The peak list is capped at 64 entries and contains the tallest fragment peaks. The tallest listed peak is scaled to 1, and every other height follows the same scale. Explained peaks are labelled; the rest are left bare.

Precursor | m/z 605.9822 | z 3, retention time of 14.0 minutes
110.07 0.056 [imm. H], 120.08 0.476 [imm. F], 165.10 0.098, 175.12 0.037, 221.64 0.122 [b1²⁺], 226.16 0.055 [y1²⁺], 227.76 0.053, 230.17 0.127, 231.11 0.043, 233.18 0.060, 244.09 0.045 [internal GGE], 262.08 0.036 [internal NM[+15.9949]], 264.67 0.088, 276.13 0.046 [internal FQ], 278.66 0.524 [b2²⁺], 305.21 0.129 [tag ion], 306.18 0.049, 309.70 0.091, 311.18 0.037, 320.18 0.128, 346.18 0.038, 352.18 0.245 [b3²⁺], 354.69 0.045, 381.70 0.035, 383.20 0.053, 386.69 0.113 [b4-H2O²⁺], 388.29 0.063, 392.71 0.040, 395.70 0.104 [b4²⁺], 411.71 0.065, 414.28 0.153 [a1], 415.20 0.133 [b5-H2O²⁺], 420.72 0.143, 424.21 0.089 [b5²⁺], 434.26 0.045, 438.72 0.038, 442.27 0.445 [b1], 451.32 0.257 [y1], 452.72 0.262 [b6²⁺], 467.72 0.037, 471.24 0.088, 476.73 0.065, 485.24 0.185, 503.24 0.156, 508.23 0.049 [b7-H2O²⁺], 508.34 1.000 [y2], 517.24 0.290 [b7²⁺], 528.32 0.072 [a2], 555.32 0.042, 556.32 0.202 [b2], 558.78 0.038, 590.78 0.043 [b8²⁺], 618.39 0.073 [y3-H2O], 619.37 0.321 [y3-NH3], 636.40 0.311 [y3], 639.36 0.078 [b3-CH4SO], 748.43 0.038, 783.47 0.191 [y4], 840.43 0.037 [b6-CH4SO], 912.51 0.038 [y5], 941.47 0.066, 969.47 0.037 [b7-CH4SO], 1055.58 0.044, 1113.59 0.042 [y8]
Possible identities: {"[+304.2071]-HNM[+15.9949]SGGEFQGK[+304.2071]": "99%"}
Mods: a TMTpro tag on the N-terminus, oxidation on M3 and a TMTpro tag on K11
Formula: C65[13C]14H124N18[15N]4O24S
Monoisotopic mass: 1814.9231 Da
Mass error: +0.9 ppm
Cleavages seen: 10 of 10
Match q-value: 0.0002
Source protein: Mediator of RNA polymerase II transcription subunit 1 (MED1, Q15648)
Taxon: Homo sapiens

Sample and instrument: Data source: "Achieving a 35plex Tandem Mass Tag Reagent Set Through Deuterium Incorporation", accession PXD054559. This one is from Homo sapiens. Sample conditions: material: cells. Enzymatic digestion was performed using trypsin. Peptide fragmentation: HCD.